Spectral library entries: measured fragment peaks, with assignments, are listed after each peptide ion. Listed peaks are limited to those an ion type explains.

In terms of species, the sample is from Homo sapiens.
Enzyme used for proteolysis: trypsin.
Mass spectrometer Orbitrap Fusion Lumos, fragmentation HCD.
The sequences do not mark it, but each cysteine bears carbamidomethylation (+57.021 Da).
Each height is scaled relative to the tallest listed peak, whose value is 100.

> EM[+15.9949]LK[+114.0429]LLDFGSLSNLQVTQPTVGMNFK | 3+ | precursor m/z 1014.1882
228.1347 4 NL internal
230.1134 3 TQ internal
242.1506 4 LQ internal
259.0754 4 b2-H2O
277.0858 6 b2
294.1826 4 y2
315.1688 4 LSN internal
390.1702 4 b3
408.2249 8 y3
447.2329 4 y8 2+
469.3143 6 LK[+114.0429]L internal
539.2697 4 y4
596.2875 23 y5
614.2993 7 b4-H2O
632.3088 4 b4
695.3553 8 y6
724.3599 3 b12-NH3 2+
727.3805 6 b5-H2O
745.3947 4 b5
796.4022 5 y7
837.4306 4 b14-H2O 2+
840.4651 8 b6-H2O
841.4570 3 b6-NH3
846.4404 5 b14 2+
858.4711 8 b6
875.4443 5 y8-H2O
876.4352 6 y8-NH3
893.4546 100 y8
910.4662 4 b15 2+
955.4865 4 b7-H2O
973.5085 5 b7
1003.5054 4 y9-H2O
1004.4900 14 y9-NH3
1021.5145 11 y9
1102.5645 4 b8-H2O
1105.5375 4 y10-NH3
1120.5636 4 b8
1122.5609 59 y10
1177.5935 3 b9
1204.6036 3 y11-NH3
1221.6263 32 y11
1246.6165 3 b10-H2O
1332.6630 9 y12-NH3
1349.6832 21 y12
1359.6940 4 b11-H2O
1377.6992 4 b11
1462.7660 5 y13
1464.7433 5 b12
1576.8214 4 y14
1578.7949 3 b13
1663.8667 4 y15
1691.8607 5 b14
Confidence: 0.99